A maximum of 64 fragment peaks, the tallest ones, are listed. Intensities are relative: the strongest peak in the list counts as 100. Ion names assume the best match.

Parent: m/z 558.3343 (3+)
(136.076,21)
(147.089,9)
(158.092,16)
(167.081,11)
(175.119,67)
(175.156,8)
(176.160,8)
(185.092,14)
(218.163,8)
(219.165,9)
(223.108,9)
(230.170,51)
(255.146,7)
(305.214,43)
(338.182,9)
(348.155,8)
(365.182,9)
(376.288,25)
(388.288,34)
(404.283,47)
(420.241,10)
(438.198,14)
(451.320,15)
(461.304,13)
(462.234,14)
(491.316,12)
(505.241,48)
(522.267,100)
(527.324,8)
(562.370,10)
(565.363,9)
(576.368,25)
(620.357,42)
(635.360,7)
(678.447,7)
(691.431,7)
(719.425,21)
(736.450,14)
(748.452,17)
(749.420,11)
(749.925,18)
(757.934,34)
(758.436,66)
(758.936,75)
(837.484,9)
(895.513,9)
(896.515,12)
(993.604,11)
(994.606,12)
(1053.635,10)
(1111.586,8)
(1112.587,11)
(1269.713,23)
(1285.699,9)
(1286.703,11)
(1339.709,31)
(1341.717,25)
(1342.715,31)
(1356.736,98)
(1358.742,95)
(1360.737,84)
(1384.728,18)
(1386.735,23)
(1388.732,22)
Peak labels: 175.119: y1 +R, 338.182: y2 +Y, 522.267: y4 +PS, 1053.635: y6 +VK[TMTpro], 527.324: y6^2+, 1269.713: y8 +SE, 635.360: y8^2+, 404.283: b1 +[TMTpro]-V, 491.316: b2 +S, 620.357: b3 +E, 719.425: b4 +V, 576.368: b5^2+ +K[TMTpro], 158.092: y1-17, 505.241: y4-17, 376.288: a1, 691.431: a4, 348.155: internal PSY, 748.452: internal SEVK[TMTpro], 136.076: imm. Y, 305.214: whole tag
Best hit: [TMTpro]-VSEVK[TMTpro]PSYR
Match probability: 99%
Alternative assignments: none
Precursor mass error: +0.3 ppm
Matched intensity: 36%
Bonds covered: 7 of 8
Neutral mass: 1671.981 Da

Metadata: The specimen is from Rattus norvegicus. Sample details: material: whole brain. Cleaved with trypsin. Acquired on Orbitrap Fusion with HCD.